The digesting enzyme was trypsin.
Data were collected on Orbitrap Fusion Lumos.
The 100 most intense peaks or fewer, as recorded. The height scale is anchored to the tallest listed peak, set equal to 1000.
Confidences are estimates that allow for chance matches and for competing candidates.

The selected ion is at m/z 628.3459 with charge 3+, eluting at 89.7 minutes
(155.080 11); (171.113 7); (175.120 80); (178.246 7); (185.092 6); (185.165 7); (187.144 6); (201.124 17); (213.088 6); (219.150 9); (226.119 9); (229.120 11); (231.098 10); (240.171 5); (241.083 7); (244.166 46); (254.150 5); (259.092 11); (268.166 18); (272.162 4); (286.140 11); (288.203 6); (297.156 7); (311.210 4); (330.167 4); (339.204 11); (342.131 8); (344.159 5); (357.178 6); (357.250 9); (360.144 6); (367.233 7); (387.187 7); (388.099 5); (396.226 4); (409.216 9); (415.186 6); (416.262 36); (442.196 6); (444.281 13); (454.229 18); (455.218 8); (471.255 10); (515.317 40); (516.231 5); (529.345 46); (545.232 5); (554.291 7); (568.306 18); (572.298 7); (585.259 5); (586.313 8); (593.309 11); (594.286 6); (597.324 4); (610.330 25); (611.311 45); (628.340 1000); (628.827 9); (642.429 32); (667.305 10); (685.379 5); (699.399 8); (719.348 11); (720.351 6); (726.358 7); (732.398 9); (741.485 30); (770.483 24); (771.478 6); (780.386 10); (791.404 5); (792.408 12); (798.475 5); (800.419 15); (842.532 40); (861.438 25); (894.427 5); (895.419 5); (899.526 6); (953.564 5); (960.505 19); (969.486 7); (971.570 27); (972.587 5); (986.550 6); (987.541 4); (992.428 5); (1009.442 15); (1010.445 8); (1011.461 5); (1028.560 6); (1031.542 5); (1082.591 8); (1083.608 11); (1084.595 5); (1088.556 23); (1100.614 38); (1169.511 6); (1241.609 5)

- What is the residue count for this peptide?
  It has 19 residues.

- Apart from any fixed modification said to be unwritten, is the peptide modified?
  No, none.

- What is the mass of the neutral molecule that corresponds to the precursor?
  Subtract 1.00728 from the m/z and multiply the result by 3: 1882.016 Da.

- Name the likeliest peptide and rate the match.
  LGGSVTGIDPSEQLIAVAR (high)

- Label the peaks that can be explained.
  628.340 -> p+++; 175.120 -> y1; 529.345 -> y5; 416.262 -> y4; 642.429 -> y6; 770.483 -> y7; 800.419 -> b9; 1083.608 -> y10; 554.291 -> b7-H2O; 171.113 -> b2; 572.298 -> b7; 297.156 -> b4-H2O; 387.187 -> TGID internal; 442.196 -> PSEQ internal; 899.526 -> y8; 986.550 -> y9; 254.150 -> TGI-H2O internal; 685.379 -> b8; 1241.609 -> b13; 396.226 -> b5-H2O; 272.162 -> TGI internal
Probably mixed in: GVEETIIASLPK, 2+, precursor 628.86. Ions: 244.166 -> y2; 286.140 -> b3; 357.250 -> y3; 444.281 -> y4; 515.317 -> y5; 516.231 -> b5; 741.485 -> y7; 842.532 -> y8; 971.570 -> y9; 1100.614 -> y10